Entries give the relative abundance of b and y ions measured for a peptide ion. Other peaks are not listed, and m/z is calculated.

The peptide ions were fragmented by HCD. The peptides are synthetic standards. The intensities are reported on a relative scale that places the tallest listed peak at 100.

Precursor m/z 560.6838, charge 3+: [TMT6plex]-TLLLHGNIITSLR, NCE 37
175.119  23 = y1 / 288.203  3 = y2 / 331.218  8 = b1 / 375.235  5 = y3 / 404.268  24 = b5^2+ / 432.779  28 = b6^2+ / 444.302  35 = b2 / 476.283  25 = y4 / 489.800  46 = b7^2+ / 505.791  22 = y9^2+ /
546.342  13 = b8^2+ / 557.386  93 = b3 / 589.367  38 = y5 / 602.884  3 = b9^2+ / 653.408  2 = b10^2+ / 670.470  100 = b4 / 702.451  16 = y6 / 807.529  2 = b5 / 816.494  27 = y7 / 873.515  86 = y8 /
1010.574  13 = y9 / 1123.658  3 = y10

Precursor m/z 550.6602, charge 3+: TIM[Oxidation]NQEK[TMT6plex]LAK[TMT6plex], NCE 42
215.139  34 = b2 / 362.174  16 = b3 / 376.276  88 = y1 / 447.313  100 = y2 / 459.331  68 = y4^2+ / 523.852  67 = y5^2+ / 560.397  53 = y3 / 587.882  50 = y6^2+ / 644.903  82 = y7^2+ / 718.421  9 = y8^2+

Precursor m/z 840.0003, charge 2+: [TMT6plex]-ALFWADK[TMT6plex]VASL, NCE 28
695.418  100 = b8^2+ / 730.937  100 = b9^2+ / 746.497  50 = y5 / 774.453  100 = b10^2+ / 933.503  50 = b6

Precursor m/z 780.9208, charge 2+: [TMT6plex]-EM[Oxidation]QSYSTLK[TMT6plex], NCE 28
359.213  67 = b1 / 376.276  100 = y1 / 489.360  29 = y2 / 506.248  17 = b2 / 590.407  18 = y3 / 601.818  3 = y8^2+ / 634.307  15 = b3 / 677.440  35 = y4 / 721.339  14 = b4 / 840.503  16 = y5 /
884.402  9 = b5 / 927.535  17 = y6 / 971.434  4 = b6 / 1055.593  9 = y7 / 1072.482  5 = b7 / 1185.566  8 = b8 / 1202.629  6 = y8

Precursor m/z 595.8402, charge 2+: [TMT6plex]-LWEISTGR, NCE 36
175.119  39 = y1 / 232.140  9 = y2 / 333.188  6 = y3 / 343.254  63 = b1 / 420.220  15 = y4 / 529.334  27 = b2 / 533.304  51 = y5 / 658.376  100 = b3 / 662.347  23 = y6 / 771.460  38 = b4 /
848.426  87 = y7 / 858.492  29 = b5 / 959.540  7 = b6 / 1016.561  23 = b7

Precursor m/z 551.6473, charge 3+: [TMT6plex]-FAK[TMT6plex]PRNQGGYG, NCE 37
239.103  100 = y2 / 403.270  80 = b3^2+ / 679.409  20 = b8^2+ / 707.920  40 = b9^2+

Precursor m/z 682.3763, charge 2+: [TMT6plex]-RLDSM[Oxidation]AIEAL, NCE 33
132.102  18 = y1 / 203.139  19 = y2 / 332.182  5 = y3 / 386.271  3 = b1 / 424.729  8 = b5^2+ / 445.266  1 = y4 / 460.247  28 = b6^2+ / 516.303  3 = y5 / 516.789  34 = b7^2+ / 581.310  100 = b8^2+ /
614.382  18 = b3 / 616.829  52 = b9^2+ / 848.450  2 = b5 / 919.487  7 = b6 / 1032.571  8 = b7 / 1161.614  7 = b8 / 1232.651  2 = b9

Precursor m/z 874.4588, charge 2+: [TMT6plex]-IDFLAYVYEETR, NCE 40
175.119  55 = y1 / 276.167  91 = y2 / 343.254  29 = b1 / 405.209  23 = y3 / 458.281  100 = b2 / 534.252  5 = y4 / 605.350  35 = b3 / 697.315  7 = y5 / 718.434  29 = b4 / 789.471  52 = b5 /
796.384  6 = y6 / 952.534  26 = b6 / 959.447  6 = y7 / 1030.484  9 = y8 / 1051.603  9 = b7 / 1143.568  5 = y9 / 1214.666  1 = b8 / 1290.636  15 = y10 / 1405.663  5 = y11

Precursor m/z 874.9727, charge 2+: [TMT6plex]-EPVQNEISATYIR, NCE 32
175.119  21 = y1 / 359.213  100 = b1 / 456.266  4 = b2 / 555.334  12 = b3 / 623.351  4 = y5 / 683.393  12 = b4 / 695.870  12 = y12^2+ / 710.383  12 = y6 / 797.435  4 = b5 / 823.467  17 = y7 /
926.478  17 = b6 / 952.510  4 = y8 / 1039.562  8 = b7 / 1066.553  12 = y9 / 1126.594  4 = b8 / 1194.611  12 = y10 / 1293.680  4 = y11 / 1298.679  4 = b10 / 1390.733  88 = y12 / 1574.826  4 = b12

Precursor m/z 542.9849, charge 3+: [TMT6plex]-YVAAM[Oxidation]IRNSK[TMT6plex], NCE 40
367.230  9 = y4^2+ / 376.276  44 = y1 / 393.234  53 = b1 / 423.772  30 = y5^2+ / 463.308  43 = y2 / 492.302  47 = b2 / 497.289  3 = y6^2+ / 525.802  3 = b7^2+ / 563.339  70 = b3 / 568.326  3 = y8^2+ /
577.351  80 = y3 / 617.861  3 = y9^2+ / 626.339  1 = b9^2+ / 634.376  100 = b4 / 733.452  3 = y4 / 781.412  13 = b5 / 846.536  4 = y5 / 894.496  1 = b6